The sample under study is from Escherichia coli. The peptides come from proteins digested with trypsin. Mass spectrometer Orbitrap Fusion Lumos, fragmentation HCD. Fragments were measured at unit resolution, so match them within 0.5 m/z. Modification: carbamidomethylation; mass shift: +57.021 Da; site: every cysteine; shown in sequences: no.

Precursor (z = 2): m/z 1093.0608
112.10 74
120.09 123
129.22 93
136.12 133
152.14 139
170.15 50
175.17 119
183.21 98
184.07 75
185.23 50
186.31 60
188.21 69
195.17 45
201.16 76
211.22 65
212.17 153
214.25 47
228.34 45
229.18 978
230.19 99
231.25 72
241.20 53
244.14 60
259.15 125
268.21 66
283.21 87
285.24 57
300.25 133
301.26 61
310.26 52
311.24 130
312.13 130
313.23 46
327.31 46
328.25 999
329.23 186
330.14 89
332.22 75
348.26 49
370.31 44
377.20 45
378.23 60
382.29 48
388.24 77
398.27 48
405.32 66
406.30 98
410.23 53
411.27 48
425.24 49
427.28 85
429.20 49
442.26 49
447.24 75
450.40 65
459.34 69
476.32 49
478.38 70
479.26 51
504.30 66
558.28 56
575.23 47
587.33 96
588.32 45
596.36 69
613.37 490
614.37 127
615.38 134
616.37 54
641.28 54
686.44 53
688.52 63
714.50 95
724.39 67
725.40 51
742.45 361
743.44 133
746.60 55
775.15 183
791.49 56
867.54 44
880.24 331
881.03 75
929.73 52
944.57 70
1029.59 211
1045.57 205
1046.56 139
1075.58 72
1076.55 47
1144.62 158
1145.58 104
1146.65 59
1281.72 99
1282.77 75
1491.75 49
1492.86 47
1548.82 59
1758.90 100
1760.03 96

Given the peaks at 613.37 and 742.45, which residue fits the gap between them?
The gap comes to 129.08. The residue that fits is glutamate (E), residue mass 129.04.

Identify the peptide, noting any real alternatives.
#1 NNVVPIGPLHVTSDEPGHFR | secure

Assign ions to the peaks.
120.09 -> imm. F | 175.17 -> y1 | 201.16 -> a2 | 211.22 -> b2-H2O | 212.17 -> b2-NH3 | 229.18 -> b2 | 300.25 -> a3 | 310.26 -> b3-H2O | 311.24 -> b3-NH3 | 328.25 -> b3 | 410.23 -> b4-NH3 | 427.28 -> b4 | 442.26 -> y3-NH3 | 459.34 -> y3 | 596.36 -> y5-NH3 | 613.37 -> y5 | 614.37 -> y5 isotope | 724.39 -> y6-H2O | 742.45 -> y6 | 743.44 -> y6 isotope | 746.60 -> y13^2+ | 775.15 -> y14^2+ | 791.49 -> b8 | 880.24 -> y16^2+ | 929.73 -> y17^2+ | 944.57 -> y8 | 1045.57 -> y9 | 1046.56 -> y9 isotope | 1144.62 -> y10 | 1145.58 -> y10 isotope | 1281.72 -> y11 | 1282.77 -> y11 isotope | 1491.75 -> y13 | 1492.86 -> y13 isotope | 1548.82 -> y14 | 1758.90 -> y16 | 1760.03 -> y16 isotope

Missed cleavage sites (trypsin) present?
No.